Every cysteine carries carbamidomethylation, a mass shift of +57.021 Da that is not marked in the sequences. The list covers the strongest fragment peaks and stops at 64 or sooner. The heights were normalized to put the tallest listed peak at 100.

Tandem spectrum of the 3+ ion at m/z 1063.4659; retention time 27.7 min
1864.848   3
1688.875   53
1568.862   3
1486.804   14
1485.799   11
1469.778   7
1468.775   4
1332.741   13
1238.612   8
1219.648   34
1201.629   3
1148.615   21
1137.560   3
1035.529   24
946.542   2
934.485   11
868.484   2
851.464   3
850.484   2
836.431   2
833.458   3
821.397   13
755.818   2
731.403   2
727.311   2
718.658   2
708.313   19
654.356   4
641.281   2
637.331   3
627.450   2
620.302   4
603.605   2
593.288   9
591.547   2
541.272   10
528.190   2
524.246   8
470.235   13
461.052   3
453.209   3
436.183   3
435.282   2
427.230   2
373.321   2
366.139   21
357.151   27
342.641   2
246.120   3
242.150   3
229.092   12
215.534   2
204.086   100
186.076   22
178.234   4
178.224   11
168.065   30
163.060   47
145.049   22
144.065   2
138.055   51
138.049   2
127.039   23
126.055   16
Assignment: NNQLALTLIDTN[+1702.5813]R
Estimated confidence: strong
Mods: an N-glycan of composition HexNAc2Hex8 on N12
Calculated monoisotopic mass: 3187.3760 Da
Share of listed intensity explained: 54%
Cleavages seen: 7 of 12
Protein's organism: Homo sapiens
Order not fixed by the main ion series: I9-R13
Ions assigned:
* 138.06 = oxonium HexNAc fragment
* 144.07 = oxonium HexNAc fragment
* 168.07 = oxonium HexNAc-2H2O
* 186.08 = oxonium HexNAc-H2O
* 204.09 = oxonium HexNAc
* 229.09 = b2
* 242.15 = internal QL
* 357.15 = b3
* 366.14 = oxonium HexHexNAc
* 427.23 = internal NQLA
* 453.21 = b4-NH3
* 470.24 = b4
* 524.25 = b5-NH3
* 528.19 = oxonium Hex2HexNAc
* 541.27 = b5
* 637.33 = b6-NH3
* 654.36 = b6
* 731.40 = y6
* 850.48 = b8-H2O
* 851.46 = b8-NH3
* 868.48 = b8
* 1485.80 = Y0
* 1486.80 = Y0 M+1
* 1688.88 = Y1

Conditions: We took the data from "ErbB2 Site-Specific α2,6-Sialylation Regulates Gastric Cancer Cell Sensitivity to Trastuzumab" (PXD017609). The sample was sourced from Homo sapiens. The sample: material: ErbB2 immunoprecipitate, gel band. The digest was prepared with trypsin. The measurements used Orbitrap Fusion as the mass spectrometer and HCD for fragmentation.